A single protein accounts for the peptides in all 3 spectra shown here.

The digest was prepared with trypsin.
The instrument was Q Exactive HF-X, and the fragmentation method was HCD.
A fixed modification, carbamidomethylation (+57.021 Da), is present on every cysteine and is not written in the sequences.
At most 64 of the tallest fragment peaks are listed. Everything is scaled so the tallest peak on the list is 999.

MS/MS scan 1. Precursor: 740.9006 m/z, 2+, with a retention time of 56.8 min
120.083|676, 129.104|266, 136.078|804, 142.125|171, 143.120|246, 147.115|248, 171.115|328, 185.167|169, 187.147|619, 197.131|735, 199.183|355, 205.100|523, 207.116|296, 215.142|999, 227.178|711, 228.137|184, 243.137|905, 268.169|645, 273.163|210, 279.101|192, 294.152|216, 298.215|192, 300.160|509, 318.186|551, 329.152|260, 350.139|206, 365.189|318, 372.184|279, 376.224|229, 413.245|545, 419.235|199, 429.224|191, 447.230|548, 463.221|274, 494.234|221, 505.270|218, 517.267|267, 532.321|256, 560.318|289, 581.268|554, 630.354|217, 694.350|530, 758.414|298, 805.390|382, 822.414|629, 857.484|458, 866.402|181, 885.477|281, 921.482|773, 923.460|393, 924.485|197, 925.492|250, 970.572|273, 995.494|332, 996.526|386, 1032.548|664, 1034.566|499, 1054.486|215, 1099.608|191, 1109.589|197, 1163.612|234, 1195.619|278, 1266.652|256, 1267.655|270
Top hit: FGLELVQLSEAM[+15.9949]K [high, 99%]
Peak identities: 120.083: immonium F; 129.104: y1-H2O; 147.115: y1; 205.100: b2; 294.152: y2; 300.160: internal-GLE; 318.186: b3; 365.189: y3; 413.245: internal-GLEL; 419.235: a4; 447.230: b4; 494.234: y4; 517.267: y5-CH4SO; 532.321: a5; 560.318: b5; 581.268: y5; 630.354: y6-CH4SO; 694.350: y6; 758.414: y7-CH4SO; 805.390: y7-NH3; 822.414: y7; 857.484: y8-CH4SO; 921.482: y8; 970.572: y9-CH4SO; 1034.566: y9; 1099.608: y10-CH4SO; 1163.612: y10

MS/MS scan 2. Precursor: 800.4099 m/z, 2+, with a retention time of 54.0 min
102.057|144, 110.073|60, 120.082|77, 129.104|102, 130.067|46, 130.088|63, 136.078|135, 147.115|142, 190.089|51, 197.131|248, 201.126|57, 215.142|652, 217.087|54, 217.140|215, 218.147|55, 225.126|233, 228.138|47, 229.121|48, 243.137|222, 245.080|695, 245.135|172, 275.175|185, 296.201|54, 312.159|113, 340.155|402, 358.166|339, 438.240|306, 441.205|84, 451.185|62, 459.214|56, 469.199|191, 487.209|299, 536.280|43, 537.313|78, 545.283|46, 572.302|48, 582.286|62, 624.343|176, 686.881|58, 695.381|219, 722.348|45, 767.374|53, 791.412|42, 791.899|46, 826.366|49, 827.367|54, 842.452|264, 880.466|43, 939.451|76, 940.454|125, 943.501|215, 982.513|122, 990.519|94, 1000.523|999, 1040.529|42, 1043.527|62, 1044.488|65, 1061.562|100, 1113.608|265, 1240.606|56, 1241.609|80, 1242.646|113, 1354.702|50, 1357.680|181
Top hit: EIDELGTFASVYGAK [high, 99%]
Peak identities: 102.057: a1; 120.082: immonium F; 129.104: y1-H2O; 130.088: y1-NH3; 136.078: immonium Y; 147.115: y1; 201.126: y2-NH3; 215.142: a2; 225.126: b2-H2O; 229.121: internal-ID; 243.137: b2; 245.080: internal-DE; 275.175: y3; 340.155: b3-H2O; 358.166: b3; 438.240: y4; 459.214: a4; 469.199: b4-H2O; 487.209: b4; 537.313: y5; 582.286: b5-H2O; 624.343: y6; 695.381: y7; 791.899: precursor-NH3^2; 842.452: y8; 943.501: y9; 982.513: y10-H2O; 1000.523: y10; 1113.608: y11; 1242.646: y12; 1357.680: y13

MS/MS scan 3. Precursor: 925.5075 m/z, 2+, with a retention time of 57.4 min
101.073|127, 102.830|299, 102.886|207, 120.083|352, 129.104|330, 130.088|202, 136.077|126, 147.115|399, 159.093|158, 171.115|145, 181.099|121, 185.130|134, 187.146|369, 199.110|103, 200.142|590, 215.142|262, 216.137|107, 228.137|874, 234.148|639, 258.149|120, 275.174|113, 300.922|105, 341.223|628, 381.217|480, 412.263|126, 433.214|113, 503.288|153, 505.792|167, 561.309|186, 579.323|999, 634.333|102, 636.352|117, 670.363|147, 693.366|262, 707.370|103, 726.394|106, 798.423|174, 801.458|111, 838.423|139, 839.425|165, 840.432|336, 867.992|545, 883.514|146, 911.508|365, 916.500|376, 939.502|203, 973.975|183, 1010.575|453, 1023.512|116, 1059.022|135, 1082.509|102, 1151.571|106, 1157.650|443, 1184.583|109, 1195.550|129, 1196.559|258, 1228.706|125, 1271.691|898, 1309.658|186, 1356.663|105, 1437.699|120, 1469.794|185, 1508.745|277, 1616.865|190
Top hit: DREGLVQIVFNPTFSK [high, 99%]
Peak identities: 101.073: immonium Q; 120.083: immonium F; 129.104: y1-H2O; 130.088: y1-NH3; 147.115: y1; 171.115: internal-GL; 181.099: internal-PT-H2O; 199.110: internal-PT; 200.142: internal-VQ-CO; 216.137: y2-H2O; 228.137: internal-VQ; 234.148: y2; 341.223: internal-LVQ; 381.217: y3; 433.214: internal-PTFS; 505.792: b9^2; 561.309: y5-H2O; 579.323: y5; 636.352: b11^2; 670.363: b6; 693.366: y6; 726.394: b13-H2O^2; 798.423: b7; 840.432: y7; 867.992: y15^2; 883.514: a8; 911.508: b8; 916.500: precursor-H2O^2; 939.502: y8; 1010.575: b9; 1157.650: b10; 1271.691: b11; 1469.794: b13; 1616.865: b14

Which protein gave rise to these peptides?
Aspartate--tRNA(Asp/Asn) ligase (aspS, A0AAW9K0X2, Carnobacterium maltaromaticum).

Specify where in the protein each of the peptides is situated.
DREGLVQIVFNPTFSK (42-57), FGLELVQLSEAMK (294-306), EIDELGTFASVYGAK (339-353).

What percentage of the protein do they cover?
Together they cover 44 out of 594 residues (7%).